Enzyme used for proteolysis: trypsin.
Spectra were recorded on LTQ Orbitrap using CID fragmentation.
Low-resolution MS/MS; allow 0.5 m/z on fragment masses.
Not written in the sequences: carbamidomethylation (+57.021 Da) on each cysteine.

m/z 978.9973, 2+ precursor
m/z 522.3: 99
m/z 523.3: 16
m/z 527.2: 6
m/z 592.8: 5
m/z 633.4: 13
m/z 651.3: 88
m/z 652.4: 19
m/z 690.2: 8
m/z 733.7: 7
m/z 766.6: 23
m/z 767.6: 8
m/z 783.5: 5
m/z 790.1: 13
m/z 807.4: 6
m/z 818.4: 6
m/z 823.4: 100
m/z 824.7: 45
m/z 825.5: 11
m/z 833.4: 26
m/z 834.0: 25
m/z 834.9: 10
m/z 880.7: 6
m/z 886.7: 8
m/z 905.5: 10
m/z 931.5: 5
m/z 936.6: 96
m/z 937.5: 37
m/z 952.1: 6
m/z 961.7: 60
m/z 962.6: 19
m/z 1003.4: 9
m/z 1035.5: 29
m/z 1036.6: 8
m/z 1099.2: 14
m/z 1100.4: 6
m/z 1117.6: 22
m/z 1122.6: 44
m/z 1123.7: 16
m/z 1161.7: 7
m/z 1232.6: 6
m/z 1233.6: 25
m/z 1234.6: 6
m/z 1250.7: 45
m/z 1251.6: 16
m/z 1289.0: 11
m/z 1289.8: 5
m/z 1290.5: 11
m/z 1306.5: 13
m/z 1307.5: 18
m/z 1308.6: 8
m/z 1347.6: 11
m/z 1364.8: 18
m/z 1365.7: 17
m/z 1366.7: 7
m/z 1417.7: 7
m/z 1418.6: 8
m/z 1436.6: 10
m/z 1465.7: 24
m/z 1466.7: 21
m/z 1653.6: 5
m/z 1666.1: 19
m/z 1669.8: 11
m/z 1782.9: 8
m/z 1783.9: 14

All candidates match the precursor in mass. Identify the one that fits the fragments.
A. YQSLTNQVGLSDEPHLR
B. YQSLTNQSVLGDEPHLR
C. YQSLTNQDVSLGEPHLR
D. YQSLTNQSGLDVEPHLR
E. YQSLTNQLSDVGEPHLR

B, namely YQSLTNQSVLGDEPHLR. Tally of matched b and y ions: 14 for A, 17 for B, 13 for C, 14 for D and 15 for E.

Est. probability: 99%
Annotation: 522.3 = y4, 523.3 = y4 13C, 633.4 = y5-H2O, 651.3 = y5, 652.4 = y5 13C, 690.2 = b6-NH3, 733.7 = y13²⁺, 766.6 = y6, 767.6 = y6 13C, 790.1 = y14²⁺, 807.4 = a7, 818.4 = b7-NH3, 823.4 = y7, 824.7 = y15-H2O²⁺, 833.4 = y15²⁺, 905.5 = b8-NH3, 936.6 = y8, 937.5 = y8 13C, 1003.4 = b9-H2O, 1035.5 = y9, 1036.6 = y9 13C, 1117.6 = b10-NH3, 1122.6 = y10, 1123.7 = y10 13C, 1232.6 = y11-H2O, 1233.6 = y11-NH3, 1234.6 = y11-NH3 13C, 1250.7 = y11, 1251.6 = y11 13C, 1289.8 = b12-NH3, 1306.5 = b12, 1347.6 = y12-NH3, 1364.8 = y12, 1365.7 = y12 13C, 1417.7 = b13-H2O, 1418.6 = b13-NH3, 1465.7 = y13, 1466.7 = y13 13C, 1666.1 = y15, 1669.8 = b15, 1782.9 = b16